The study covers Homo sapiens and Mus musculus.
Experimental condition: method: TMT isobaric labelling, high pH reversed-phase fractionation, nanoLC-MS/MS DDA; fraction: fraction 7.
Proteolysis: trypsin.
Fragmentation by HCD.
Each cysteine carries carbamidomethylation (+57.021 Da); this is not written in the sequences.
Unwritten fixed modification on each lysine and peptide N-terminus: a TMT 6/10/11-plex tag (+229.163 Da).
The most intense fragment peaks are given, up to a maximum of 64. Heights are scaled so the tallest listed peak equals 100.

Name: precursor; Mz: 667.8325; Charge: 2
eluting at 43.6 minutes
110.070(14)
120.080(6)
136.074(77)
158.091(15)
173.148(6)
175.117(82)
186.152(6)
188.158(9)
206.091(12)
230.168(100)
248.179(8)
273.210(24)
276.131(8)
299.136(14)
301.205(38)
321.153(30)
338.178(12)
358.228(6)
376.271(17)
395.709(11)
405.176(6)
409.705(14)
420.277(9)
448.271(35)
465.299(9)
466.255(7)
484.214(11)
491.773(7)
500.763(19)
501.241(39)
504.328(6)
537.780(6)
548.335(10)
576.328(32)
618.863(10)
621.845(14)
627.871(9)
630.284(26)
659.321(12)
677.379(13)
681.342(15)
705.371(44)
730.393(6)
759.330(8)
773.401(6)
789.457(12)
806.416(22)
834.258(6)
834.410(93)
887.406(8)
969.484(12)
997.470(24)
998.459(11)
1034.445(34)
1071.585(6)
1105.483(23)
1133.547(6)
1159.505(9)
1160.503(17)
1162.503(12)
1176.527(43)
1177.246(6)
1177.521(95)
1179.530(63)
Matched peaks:
- 175.117: y(1)+ +R
- 338.178: y(2)+ +Y
- 501.241: y(3)+ +Y
- 630.284: y(4)+ +E
- 759.330: y(5)+ +E
- 1034.445: y(7)+ +FQ
- 301.205: b(1)+ +A
- 448.271: b(2)+ +F
- 576.328: b(3)+ +Q
- 705.371: b(4)+ +E
- 834.410: b(5)+ +E
- 997.470: b(6)+ +Y
- 158.091: y(1)-NH3+
- 321.153: y(2)-NH3+
- 484.214: y(3)-NH3+
- 273.210: a(1)+
- 420.277: a(2)+
- 548.335: a(3)+
- 677.379: a(4)+
- 806.416: a(5)+
- 969.484: a(6)+
- 659.321: prec-NH3++
- 276.131: int FQ
- 405.176: int FQE
- 120.080: imm. F
- 136.074: imm. Y
- 230.168: cleaved tag
Sequence: AFQEEYYR
Probability correct: 99%
Formula: C59[13C]4H88N13[15N]O18 | Backbone bonds with an ion: 7 of 7 | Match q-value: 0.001 | Measured neutral mass: 1333.650 Da | Peptide ends: one end was not made by the enzyme